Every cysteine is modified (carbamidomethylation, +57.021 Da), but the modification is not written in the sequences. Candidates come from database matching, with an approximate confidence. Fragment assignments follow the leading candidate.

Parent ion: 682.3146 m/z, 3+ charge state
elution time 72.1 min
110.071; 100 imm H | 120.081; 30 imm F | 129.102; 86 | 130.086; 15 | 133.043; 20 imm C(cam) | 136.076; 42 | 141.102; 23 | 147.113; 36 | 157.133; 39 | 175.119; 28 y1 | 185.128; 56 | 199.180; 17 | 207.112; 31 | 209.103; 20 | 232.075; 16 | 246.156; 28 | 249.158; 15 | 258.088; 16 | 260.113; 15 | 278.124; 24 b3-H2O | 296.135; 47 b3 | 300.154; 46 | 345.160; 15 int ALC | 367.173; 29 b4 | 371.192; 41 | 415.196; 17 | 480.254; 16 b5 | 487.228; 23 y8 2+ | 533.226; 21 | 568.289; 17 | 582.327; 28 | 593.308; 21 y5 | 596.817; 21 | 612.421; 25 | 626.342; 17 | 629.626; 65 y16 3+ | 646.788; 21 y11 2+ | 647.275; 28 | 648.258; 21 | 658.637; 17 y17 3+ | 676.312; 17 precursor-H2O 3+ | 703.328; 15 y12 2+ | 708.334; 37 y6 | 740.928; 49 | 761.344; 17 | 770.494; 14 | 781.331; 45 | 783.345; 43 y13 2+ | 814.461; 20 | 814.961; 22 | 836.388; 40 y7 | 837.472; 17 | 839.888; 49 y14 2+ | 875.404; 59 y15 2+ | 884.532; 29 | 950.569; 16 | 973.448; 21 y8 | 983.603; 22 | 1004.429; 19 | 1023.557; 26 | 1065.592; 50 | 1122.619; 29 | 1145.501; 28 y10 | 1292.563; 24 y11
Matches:
1. ASHALCIFGDHQDVMSTR: 99%
Molecular formula: C85H133N27O28S2
Calculated mass: 2043.9255 Da
Error: -1.7 ppm
Bond coverage: 13 of 17
Precursor neutral mass: 2043.922 Da
Termini: one end was not made by the enzyme
Stretches of unproven order: G9-D10, V14-T17

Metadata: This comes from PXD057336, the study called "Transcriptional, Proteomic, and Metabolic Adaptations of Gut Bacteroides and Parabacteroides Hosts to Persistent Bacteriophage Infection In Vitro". Proteolysis was carried out with trypsin. Acquisition details: instrument Orbitrap Exploris 480, fragmentation HCD.